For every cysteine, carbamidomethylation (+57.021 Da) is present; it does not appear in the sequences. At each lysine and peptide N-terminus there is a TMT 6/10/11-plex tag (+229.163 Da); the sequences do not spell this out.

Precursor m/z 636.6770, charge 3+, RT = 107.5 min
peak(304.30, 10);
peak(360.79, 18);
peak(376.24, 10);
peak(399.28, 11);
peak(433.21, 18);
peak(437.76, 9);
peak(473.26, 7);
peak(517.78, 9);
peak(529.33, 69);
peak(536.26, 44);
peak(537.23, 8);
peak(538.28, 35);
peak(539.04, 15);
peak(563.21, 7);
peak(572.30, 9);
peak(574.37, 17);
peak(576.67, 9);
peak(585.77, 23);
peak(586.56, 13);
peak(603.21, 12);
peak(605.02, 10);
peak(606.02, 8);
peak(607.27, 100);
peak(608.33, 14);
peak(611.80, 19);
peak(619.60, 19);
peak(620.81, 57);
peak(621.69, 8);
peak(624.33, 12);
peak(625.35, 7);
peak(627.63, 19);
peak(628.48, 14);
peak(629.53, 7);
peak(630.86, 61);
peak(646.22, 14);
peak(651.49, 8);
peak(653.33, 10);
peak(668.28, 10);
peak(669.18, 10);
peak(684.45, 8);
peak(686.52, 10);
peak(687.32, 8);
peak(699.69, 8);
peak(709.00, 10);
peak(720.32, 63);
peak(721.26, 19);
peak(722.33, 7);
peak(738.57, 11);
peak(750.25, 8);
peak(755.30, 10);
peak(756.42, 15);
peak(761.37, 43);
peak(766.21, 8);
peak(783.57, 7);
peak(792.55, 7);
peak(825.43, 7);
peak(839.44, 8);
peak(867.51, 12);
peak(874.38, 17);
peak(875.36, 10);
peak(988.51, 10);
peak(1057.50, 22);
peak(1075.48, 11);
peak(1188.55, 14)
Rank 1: LSTDDLNSLIAHAH[Oxidation]R [70%]
Observed mass: 1907.009 Da
Matched peaks: 304.30 -> y5(2+), 360.79 -> y6(2+), 399.28 -> y3, 517.78 -> y9(2+), 529.33 -> b8-18(2+), 536.26 -> y4, 537.23 -> y4 M+1, 538.28 -> b8(2+), 574.37 -> y10(2+), 585.77 -> b9-18(2+), 607.27 -> y5, 608.33 -> y5 M+1, 630.86 -> precursor-18(3+), 646.22 -> b4, 651.49 -> b10(2+), 720.32 -> y6, 721.26 -> y6 M+1, 755.30 -> b12(2+), 761.37 -> b5, 783.57 -> y14(2+), 867.51 -> b14(2+), 874.38 -> b6, 875.36 -> b6 M+1, 988.51 -> b7, 1057.50 -> b8-18, 1075.48 -> b8, 1188.55 -> b9

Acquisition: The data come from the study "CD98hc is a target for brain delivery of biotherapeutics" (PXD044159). Species of origin: Homo sapiens. The protease used was trypsin. The instrument was Orbitrap Fusion, and the fragmentation method was CID. Fragment m/z values are accurate only to about 0.5.